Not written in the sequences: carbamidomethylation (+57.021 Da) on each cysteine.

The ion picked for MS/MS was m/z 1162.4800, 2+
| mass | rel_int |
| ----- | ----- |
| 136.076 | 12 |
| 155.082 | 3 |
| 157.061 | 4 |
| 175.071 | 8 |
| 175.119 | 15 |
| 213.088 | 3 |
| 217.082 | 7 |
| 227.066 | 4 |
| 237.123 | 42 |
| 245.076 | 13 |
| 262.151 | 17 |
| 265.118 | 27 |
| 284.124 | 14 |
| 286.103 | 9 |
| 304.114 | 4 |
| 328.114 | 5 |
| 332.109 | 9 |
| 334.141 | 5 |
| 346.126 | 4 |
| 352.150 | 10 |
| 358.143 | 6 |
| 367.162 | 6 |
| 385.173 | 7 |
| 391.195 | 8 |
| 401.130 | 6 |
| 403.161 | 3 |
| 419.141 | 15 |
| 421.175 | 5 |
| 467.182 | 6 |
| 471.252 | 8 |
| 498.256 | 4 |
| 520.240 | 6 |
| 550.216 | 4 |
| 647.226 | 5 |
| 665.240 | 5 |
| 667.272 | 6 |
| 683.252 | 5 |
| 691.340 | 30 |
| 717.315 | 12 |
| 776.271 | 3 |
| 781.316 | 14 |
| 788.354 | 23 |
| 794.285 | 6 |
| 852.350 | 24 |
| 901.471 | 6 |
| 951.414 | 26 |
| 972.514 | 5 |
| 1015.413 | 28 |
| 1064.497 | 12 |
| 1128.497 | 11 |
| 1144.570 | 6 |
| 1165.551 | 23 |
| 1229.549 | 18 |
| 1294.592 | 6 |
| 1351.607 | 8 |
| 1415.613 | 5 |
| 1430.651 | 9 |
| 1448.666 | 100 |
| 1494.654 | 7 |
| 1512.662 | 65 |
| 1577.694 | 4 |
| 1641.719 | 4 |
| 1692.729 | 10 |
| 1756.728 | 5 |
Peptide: TYSSEDEPGETLYANM(+15.99)EESR
P(correct): 99%
Elemental formula: C95H142N24O42S | Theoretical neutral mass: 2322.9434 Da | Share of listed intensity explained: 87% | Cleavages seen: 16 of 19 | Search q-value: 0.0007 | Taxon: Spodoptera frugiperda | Measured neutral mass: 2322.945 Da
Matched peaks: [(1448.666, "y13-64"), (1512.662, "y13"), (237.123, "a2"), (1015.413, "y8"), (265.118, "b2"), (951.414, "y8-64"), (852.350, "y7"), (1165.551, "y10-64"), (788.354, "y7-64"), (1229.549, "y10"), (262.151, "y2"), (419.141, "int. SSED"), (175.119, "y1"), (781.316, "y6"), (284.124, "int. EPG"), (245.076, "int. ED"), (1064.497, "y9-64"), (136.076, "imm Y"), (717.315, "y6-64"), (1128.497, "y9"), (352.150, "b3"), (1692.729, "y15-64"), (332.109, "int. SED"), (286.103, "int. SSE-18"), (175.071, "int. SS"), (391.195, "y3"), (1351.607, "y12-64"), (385.173, "int. PGET"), (1494.654, "y13-18"), (217.082, "int. SE"), (794.285, "b7-18"), (520.240, "y4"), (667.272, "y5"), (1294.592, "y11-64"), (665.240, "b6-18"), (328.114, "int. EES-18"), (1415.613, "y12"), (334.141, "b3-18"), (421.175, "b4-18"), (1756.728, "y15"), (683.252, "b6"), (157.061, "int. SS-18"), (304.114, "int. SSE"), (498.256, "int. PGETL"), (227.066, "int. ED-18"), (346.126, "int. EES"), (1641.719, "y14"), (550.216, "b5-18"), (155.082, "int. PG")]

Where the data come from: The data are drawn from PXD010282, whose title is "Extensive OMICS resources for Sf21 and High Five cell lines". Species listed for the study: Spodoptera frugiperda and Trichoplusia ni. Recorded for this sample: strain: Sf21; material: cells; extract: tryptic peptides, high pH reversed-phase prefractionated; method: MaxQuant Andromeda peak list, HCD FTMS. Digest: trypsin. The software merged each recognised isotope cluster into one peak at charge 1.